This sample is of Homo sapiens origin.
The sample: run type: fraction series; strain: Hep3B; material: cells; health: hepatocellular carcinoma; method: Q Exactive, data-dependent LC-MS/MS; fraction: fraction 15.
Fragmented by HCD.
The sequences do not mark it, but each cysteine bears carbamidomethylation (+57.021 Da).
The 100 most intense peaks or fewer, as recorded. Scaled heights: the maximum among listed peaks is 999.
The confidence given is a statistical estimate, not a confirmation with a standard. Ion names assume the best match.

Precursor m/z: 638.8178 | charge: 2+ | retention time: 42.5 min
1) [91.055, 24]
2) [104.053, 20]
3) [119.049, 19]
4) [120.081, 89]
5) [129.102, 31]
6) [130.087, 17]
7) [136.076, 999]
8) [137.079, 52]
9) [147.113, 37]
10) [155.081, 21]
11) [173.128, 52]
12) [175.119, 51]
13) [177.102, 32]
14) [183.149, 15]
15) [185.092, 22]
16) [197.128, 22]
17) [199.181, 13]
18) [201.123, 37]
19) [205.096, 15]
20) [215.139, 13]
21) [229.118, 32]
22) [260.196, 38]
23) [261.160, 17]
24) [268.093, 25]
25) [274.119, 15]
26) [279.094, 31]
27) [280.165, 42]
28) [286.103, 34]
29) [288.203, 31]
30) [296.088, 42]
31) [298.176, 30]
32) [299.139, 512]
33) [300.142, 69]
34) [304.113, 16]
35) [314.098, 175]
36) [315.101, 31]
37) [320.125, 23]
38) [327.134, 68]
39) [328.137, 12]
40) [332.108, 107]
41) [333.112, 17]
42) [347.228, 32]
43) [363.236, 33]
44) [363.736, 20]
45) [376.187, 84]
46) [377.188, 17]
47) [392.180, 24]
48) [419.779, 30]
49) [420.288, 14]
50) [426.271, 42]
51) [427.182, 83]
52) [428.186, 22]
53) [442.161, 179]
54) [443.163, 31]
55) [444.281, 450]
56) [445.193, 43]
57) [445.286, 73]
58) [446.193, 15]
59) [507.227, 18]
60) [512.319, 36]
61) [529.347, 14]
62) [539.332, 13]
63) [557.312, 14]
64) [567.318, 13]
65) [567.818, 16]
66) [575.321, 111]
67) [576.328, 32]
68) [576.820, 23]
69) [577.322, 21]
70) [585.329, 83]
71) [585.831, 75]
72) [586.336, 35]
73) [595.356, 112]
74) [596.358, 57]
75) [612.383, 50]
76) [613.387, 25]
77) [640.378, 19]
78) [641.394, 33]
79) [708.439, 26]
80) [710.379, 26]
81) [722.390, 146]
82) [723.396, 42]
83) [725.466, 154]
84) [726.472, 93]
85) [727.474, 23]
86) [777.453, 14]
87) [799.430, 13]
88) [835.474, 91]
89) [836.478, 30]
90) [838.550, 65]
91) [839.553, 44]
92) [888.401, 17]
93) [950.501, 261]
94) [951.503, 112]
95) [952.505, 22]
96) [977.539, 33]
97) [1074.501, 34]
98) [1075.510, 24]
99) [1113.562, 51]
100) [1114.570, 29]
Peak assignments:
104.053,immonium M
120.081,immonium F
129.102,y1-H2O
130.087,y1-NH3
136.076,immonium Y
137.079,immonium Y M+1
147.113,y1
173.128,internal SL-CO
185.092,internal PS
201.123,internal SL
229.118,internal DL
260.196,y2
261.160,internal LF
280.165,internal PSL-H2O
298.176,internal PSL
299.139,a2
300.142,a2 M+1
327.134,b2
328.137,b2 M+1
347.228,y3
376.187,internal DLF
377.188,internal DLF M+1
392.180,internal YDL
426.271,y4-H2O
442.161,b3
443.163,b3 M+1
444.281,y4
445.286,y4 M+1
507.227,internal DLFM
557.312,y5-H2O
575.321,y5
576.328,y5 M+1
722.390,y6
723.396,y6 M+1
835.474,y7
836.478,y7 M+1
950.501,y8
951.503,y8 M+1
952.505,y8 M+2
1113.562,y9
1114.570,y9 M+1
Matches:
* YYDLFMPSLK [70%]
* YYDIFMPSLK [30%]
The I/L forms fit the peaks equally well.
Measured neutral mass: 1275.621 Da